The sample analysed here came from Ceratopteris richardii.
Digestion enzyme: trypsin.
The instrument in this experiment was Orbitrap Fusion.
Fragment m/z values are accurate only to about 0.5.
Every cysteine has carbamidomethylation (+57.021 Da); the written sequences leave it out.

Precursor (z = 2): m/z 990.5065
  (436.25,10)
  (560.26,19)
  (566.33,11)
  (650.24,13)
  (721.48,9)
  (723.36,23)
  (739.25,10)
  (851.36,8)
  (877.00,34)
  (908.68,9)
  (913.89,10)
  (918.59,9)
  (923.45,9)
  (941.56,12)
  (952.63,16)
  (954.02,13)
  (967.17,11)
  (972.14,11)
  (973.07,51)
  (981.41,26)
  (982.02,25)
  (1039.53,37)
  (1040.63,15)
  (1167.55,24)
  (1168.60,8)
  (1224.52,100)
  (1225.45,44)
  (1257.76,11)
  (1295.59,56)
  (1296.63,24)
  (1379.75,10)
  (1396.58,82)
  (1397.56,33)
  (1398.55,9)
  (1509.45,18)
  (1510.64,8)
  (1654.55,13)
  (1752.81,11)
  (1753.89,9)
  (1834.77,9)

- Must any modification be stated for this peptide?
  No, nothing to report.

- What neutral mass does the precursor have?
  1978.998 Da, from (m/z − 1.00728) × 2.

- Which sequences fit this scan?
  QVVGSITAGQSTQYGNEIK
Posterior probability: 99%
Alternatives: none found

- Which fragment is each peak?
  560.26 = y5, 566.33 = b6-18, 723.36 = y6, 739.25 = b8-17, 851.36 = y7, 877.00 = y17^2, 923.45 = b10-18, 941.56 = b10, 952.63 = y8, 981.41 = precursor-18^2, 1039.53 = y9, 1040.63 = y9 isotope, 1167.55 = y10, 1168.60 = y10 isotope, 1224.52 = y11, 1225.45 = y11 isotope, 1257.76 = b13, 1295.59 = y12, 1296.63 = y12 isotope, 1379.75 = y13-17, 1396.58 = y13, 1397.56 = y13 isotope, 1752.81 = y17, 1753.89 = y17 isotope, 1834.77 = y18-17

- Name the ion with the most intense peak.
  m/z 1224.52 is assigned as y11, that is, the last 11 residues (GQSTQYGNEIK), charge 1+.

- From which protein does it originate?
  MACPF domain-containing protein (KP509_09G095600, A0A8T2U4W3), residues 229 to 247; it is shared, with other genes numbering 1.

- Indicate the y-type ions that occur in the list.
  y5, y6, y7, y8, y9, y10, y11, y12, y13 and y17.